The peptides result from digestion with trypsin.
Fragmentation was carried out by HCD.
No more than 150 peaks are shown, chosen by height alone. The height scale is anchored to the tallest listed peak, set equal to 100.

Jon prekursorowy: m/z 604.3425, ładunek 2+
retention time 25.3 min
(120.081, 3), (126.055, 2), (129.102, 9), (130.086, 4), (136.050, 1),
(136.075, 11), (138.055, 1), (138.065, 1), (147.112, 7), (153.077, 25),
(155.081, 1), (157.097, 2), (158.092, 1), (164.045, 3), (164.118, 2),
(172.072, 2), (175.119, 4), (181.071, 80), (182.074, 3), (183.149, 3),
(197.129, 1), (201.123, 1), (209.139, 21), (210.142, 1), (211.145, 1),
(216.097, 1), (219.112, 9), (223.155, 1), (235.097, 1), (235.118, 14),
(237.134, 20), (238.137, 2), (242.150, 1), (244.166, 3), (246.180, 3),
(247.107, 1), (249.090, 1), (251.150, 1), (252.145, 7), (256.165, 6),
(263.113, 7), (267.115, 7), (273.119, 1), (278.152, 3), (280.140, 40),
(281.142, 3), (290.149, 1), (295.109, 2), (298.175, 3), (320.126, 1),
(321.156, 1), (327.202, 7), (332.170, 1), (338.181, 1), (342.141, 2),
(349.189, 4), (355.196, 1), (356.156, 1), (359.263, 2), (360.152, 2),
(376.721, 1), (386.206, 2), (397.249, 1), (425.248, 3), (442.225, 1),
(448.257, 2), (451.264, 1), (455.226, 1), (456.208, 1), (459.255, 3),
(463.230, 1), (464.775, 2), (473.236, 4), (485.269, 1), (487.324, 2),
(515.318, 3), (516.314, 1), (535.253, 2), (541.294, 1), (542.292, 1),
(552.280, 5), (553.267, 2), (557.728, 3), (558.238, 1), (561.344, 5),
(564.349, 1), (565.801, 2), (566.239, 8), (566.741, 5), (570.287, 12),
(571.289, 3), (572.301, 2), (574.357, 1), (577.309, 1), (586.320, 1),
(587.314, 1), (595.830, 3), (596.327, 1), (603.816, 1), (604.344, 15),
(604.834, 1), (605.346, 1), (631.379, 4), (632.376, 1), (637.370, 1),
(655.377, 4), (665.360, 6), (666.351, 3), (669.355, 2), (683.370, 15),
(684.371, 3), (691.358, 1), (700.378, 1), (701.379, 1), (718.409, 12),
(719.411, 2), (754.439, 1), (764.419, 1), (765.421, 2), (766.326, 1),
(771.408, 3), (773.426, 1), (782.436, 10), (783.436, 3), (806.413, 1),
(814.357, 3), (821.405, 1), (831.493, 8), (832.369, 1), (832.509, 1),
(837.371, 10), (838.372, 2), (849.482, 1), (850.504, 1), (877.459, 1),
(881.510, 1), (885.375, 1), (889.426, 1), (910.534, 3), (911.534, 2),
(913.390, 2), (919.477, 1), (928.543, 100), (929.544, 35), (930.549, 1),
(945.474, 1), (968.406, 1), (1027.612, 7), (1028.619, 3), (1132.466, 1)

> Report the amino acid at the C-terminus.
Lysine (K)

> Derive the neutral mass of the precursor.
1206.670 Da, which is the difference m/z − 1.00728 multiplied by 2.

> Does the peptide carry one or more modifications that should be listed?
Yes, the peptide bears carbamylation on the N-terminus.

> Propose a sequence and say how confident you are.
(carb)-HVPLSGSQIVK (prob. 99%)

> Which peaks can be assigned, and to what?
129.102 (y1-H2O); 130.086 (y1-NH3); 147.112 (y1); 153.077 (a1); 181.071 (b1); 182.074 (b1 isotope); 183.149 (int(PL-CO)); 197.129 (int(VP)); 201.123 (int(LS)); 211.145 (int(PL)); 216.097 (int(SQ)); 242.150 (int(QI)); 246.180 (y2); 252.145 (a2); 273.119 (int(GSQ)); 280.140 (b2); 281.142 (b2 isotope); 298.175 (int(PLS)); 355.196 (int(PLSG)); 359.263 (y3); 360.152 (int(SGSQ)); 442.225 (int(PLSGS)); 464.775 (y9++); 487.324 (y4); 570.287 (int(PLSGSQ)); 571.289 (int(PLSGSQ) isotope); 574.357 (y5); 577.309 (b5); 595.830 (p-NH3++); 596.327 (p-NH3++ isotope); 604.344 (p++); 631.379 (y6); 718.409 (y7); 719.411 (y7 isotope); 831.493 (y8); 910.534 (y9-H2O); 911.534 (y9-H2O isotope); 928.543 (y9); 929.544 (y9 isotope); 930.549 (y9 2nd isotope); 945.474 (b9-NH3); 1027.612 (y10); 1028.619 (y10 isotope)